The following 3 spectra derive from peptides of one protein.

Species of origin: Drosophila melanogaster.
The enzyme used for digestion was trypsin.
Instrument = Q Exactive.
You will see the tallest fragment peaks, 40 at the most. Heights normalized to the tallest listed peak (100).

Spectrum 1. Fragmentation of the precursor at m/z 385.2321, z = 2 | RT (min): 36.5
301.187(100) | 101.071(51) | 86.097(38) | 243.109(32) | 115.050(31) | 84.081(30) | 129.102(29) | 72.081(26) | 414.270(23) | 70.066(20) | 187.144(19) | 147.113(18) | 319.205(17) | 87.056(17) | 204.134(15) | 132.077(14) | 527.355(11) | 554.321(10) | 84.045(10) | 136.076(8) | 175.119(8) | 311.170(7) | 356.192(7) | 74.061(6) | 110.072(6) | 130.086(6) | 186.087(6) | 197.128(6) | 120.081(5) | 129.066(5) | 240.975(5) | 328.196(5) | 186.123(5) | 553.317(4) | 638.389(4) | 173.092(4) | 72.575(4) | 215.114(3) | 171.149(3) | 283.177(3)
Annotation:
  147.11 y1 +K
  204.13 y2 +G
  301.19 y3 +P
  414.27 y4 +L
  527.36 y5 +I
  115.05 b2 +GG
  243.11 b3 +Q
  356.19 b4 +I
  129.10 y1-H2O
  130.09 y1-NH3
  186.12 y2-H2O
  283.18 y3-H2O
  638.39 y6-NH3
  87.06 a2
  215.11 a3
  328.20 a4
  186.09 int(GQ)
  70.07 imm. P
  84.05 imm. Q-NH3
  84.08 imm. K-NH3
  86.10 imm. L/I
  101.07 imm. Q
Likeliest peptide: GGQILPGK
Estimated probability: 0.99
Other contenders: none close

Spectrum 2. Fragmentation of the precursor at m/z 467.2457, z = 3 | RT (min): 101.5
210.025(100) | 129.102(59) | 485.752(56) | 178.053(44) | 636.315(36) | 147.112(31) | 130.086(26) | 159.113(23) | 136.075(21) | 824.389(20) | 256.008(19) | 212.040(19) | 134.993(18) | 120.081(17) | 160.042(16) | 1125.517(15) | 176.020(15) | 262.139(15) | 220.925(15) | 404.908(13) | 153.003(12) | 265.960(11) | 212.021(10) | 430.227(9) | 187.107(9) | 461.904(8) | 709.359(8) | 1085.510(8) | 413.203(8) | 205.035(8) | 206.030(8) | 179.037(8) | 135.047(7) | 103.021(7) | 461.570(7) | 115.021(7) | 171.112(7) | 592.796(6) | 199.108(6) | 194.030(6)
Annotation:
  147.11 y1 +K
  262.14 y2 +D
  485.75 y7^2+
  592.80 y9^2+ +VD
  636.32 y10^2+ +S
  430.23 b4
  129.10 y1-H2O
  130.09 y1-NH3
  199.11 b2-NH3
  413.20 b4-NH3
  461.57 p-NH3^3+
  120.08 imm. F
  136.08 imm. Y
  461.90 p-NH3^3+ iso1
Likeliest peptide: KSVDIREFYDK
Estimated probability: 0.99
Other contenders: none close

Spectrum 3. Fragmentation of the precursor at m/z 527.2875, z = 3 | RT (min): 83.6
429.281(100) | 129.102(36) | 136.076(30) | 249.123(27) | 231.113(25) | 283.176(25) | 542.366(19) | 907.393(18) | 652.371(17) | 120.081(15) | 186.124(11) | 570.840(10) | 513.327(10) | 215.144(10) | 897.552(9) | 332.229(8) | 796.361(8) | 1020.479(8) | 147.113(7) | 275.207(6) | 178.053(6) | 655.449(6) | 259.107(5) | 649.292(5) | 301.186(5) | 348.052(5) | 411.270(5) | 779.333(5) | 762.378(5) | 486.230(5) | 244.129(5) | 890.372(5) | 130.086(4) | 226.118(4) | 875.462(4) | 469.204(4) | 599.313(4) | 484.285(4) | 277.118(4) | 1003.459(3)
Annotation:
  147.11 y1 +K
  275.21 y2 +K
  332.23 y3 +G
  429.28 y4 +P
  215.14 y4^2+
  542.37 y5 +L
  655.45 y6 +I
  897.55 y9 +GGQ
  513.33 y10^2+ +K
  570.84 y11^2+ +D
  652.37 y12^2+ +Y
  277.12 b2 +EF
  129.10 y1-H2O
  130.09 y1-NH3
  411.27 y4-H2O
  259.11 b2-H2O
  779.33 b7-H2O
  907.39 b8-H2O
  1020.48 b9-H2O
  249.12 a2
  186.12 int(KG)
  244.13 int(DK)
  283.18 int(PGK)
  120.08 imm. F
  136.08 imm. Y
Likeliest peptide: EFYDKGGQILPGKK
Estimated probability: 0.99
Other contenders: none close

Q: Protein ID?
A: RNA polymerase II transcriptional coactivator (Ssb-c31a, Q9VLR5).

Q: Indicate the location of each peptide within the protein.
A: KSVDIREFYDK (66-76), EFYDKGGQILPGKK (72-85), GGQILPGK (77-84).

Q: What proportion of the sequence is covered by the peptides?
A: Of the 110 residues in the protein, the peptides cover 20, or 18%.